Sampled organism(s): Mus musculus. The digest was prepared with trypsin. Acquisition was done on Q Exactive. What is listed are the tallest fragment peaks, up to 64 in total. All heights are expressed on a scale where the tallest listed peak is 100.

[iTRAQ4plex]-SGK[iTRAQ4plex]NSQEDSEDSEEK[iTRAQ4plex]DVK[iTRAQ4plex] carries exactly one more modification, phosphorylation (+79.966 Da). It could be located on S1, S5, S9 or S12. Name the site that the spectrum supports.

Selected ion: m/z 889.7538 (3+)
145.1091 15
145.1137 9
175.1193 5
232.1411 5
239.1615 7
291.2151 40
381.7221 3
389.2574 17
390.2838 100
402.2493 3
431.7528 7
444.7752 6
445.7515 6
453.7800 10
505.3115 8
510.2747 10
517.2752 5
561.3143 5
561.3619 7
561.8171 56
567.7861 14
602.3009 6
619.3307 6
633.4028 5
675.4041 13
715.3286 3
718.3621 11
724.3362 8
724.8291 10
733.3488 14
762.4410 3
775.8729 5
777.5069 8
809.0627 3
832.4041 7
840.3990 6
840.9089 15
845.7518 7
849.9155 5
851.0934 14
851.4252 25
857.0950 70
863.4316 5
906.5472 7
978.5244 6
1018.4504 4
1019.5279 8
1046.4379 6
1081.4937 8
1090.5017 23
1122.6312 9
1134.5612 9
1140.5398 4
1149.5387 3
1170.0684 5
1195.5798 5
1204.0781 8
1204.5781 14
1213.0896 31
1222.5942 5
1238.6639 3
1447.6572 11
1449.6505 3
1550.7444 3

Judged by y(7)(2+) at 561.8171, y(8)(2+) at 619.3307 and y(7) at 1122.6312, the fit is to S9 and not to S12. S9 accounts for b(7)(2+) at 510.2747, b(8)(2+) at 567.7861 and b(8) at 1134.5612, which S5 cannot do. Judged by b(7)(2+) at 510.2747, b(8)(2+) at 567.7861 and b(4) at 675.4041, the fit is to S9 and not to S1. Site assignment: S9 ([iTRAQ4plex]-SGK[iTRAQ4plex]NSQEDS[Phospho]EDSEEK[iTRAQ4plex]DVK[iTRAQ4plex]).

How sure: 0.99
Fragment annotation:
- 145.1091: intact tag
- 232.1411: b(1)
- 291.2151: y(1)
- 381.7221: b(5)(2+)
- 389.2574: y(4)(2+)
- 390.2838: y(2)
- 402.2493: int EK[iTRAQ4plex]
- 444.7752: y(5)-H2O(2+)
- 445.7515: b(6)(2+)
- 453.7800: y(5)(2+)
- 505.3115: y(3)
- 510.2747: b(7)(2+)
- 517.2752: int EK[iTRAQ4plex]D
- 561.3619: b(3)
- 561.8171: y(7)(2+)
- 567.7861: b(8)(2+)
- 602.3009: b(9)-H3PO4(2+)
- 619.3307: y(8)(2+)
- 675.4041: b(4)
- 718.3621: y(10)-H3PO4(2+)
- 724.3362: b(11)-H3PO4(2+)
- 762.4410: b(5)
- 775.8729: y(11)-H3PO4(2+)
- 777.5069: y(4)
- 840.3990: y(12)-H3PO4(2+)
- 857.0950: prec-H3PO4(3+)
- 906.5472: y(5)
- 1019.5279: b(7)
- 1090.5017: b(16)-H3PO4(2+)
- 1122.6312: y(7)
- 1134.5612: b(8)
- 1447.6572: b(11)-H3PO4
- 1550.7444: y(11)-H3PO4